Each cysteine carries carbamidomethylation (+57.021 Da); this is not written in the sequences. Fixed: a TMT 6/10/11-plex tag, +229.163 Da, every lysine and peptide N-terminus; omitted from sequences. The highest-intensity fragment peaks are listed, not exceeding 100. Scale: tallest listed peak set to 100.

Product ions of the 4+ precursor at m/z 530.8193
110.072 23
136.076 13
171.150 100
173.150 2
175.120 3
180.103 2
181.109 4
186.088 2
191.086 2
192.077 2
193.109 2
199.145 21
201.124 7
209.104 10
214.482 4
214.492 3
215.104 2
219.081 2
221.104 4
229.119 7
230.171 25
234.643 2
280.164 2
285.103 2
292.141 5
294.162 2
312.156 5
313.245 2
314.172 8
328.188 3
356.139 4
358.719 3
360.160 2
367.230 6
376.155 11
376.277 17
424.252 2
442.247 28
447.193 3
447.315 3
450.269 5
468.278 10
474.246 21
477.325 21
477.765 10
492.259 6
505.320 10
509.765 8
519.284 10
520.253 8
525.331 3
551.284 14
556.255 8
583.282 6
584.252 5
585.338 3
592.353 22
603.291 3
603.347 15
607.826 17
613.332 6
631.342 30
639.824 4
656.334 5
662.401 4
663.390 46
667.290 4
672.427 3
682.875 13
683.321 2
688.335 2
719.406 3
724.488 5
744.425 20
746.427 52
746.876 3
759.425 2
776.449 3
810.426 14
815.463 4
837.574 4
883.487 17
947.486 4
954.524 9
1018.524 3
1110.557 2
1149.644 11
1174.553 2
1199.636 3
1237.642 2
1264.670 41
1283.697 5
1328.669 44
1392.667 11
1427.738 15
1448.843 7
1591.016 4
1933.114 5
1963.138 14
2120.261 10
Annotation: cleaved tag 230.171 | imm H 110.072 | b(9)-H2O++ 744.425 | y(1) 376.277 | precursor 2120.261 | b(8) 1448.843 | y(10) 1283.697 | b(2) 724.488 | b(3) 837.574 | y(5) 672.427 | b(5)++ 525.331 | y(2) 447.315
Proposed peptides:
1) KHLPDRQDGPAAK, probability 0.85
Mods: only the fixed ones | Molecular formula: C85[13C]12H161N24[15N]3O25 | Theoretical neutral mass: 2119.2471 Da | Error: +0.5 ppm | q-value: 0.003

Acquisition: Species sampled: Homo sapiens. Recorded for this sample: strain: iPSC line with NKX2-1 GFP and SFTPC tdTomato reporters; material: iPSC-derived alveolar epithelial type 2 cells; genotype: doxycycline-inducible KRAS G12D in AAVS1; extract: whole proteome; tmt mix: doxycycline vs vehicle. Proteolysis was carried out with trypsin. The peptides were measured on Q Exactive HF-X. Fragment m/z values are singly charged equivalents where a charge could be assigned, and as recorded otherwise.